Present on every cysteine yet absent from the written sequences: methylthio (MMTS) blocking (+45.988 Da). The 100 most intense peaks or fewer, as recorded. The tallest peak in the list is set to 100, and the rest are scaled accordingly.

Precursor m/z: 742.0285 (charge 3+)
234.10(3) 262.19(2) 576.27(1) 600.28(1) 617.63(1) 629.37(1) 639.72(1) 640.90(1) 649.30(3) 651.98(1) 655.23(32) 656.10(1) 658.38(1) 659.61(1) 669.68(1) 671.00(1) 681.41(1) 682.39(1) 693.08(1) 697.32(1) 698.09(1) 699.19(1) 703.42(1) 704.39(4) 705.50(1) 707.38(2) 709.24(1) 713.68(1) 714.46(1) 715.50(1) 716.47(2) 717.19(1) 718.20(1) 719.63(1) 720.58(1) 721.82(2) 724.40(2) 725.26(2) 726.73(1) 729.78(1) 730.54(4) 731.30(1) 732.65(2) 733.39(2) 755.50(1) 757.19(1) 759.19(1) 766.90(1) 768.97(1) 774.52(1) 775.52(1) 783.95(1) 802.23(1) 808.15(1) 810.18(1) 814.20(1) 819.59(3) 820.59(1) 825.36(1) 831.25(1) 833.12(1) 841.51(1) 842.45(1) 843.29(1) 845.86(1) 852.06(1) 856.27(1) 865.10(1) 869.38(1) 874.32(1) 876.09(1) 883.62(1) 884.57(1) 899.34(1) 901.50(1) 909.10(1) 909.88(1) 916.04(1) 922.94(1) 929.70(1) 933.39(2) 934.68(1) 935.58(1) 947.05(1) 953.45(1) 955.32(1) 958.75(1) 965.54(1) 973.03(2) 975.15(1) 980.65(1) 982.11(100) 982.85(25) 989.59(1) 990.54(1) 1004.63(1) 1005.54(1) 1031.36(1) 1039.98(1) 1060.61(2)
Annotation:
- 819.59: y14++
- 933.39: y16++ +DI
- 704.39: y18+++ +FP
- 234.10: a2+
- 655.23: y17+++ or b17+++
- 982.11: y17++ or b17++
Suggested sequence: NFPDIEDLENWHGKPLGDK
Est. probability: 0.90
Formula: C100H146N26O32 | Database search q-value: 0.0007 | Precursor neutral mass: 2223.064 Da | Order not fixed by the main ion series: F2-P3, D4-I5, E6-K19

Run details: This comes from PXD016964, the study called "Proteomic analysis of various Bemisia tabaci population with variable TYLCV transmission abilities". The sample is from Bemisia tabaci. Sample conditions: material: whole adult insects; medium: cotton seedlings. Protease used: trypsin. Mass spectrometer: LTQ Orbitrap Velos. Fragments were measured at unit resolution, so match them within 0.5 m/z.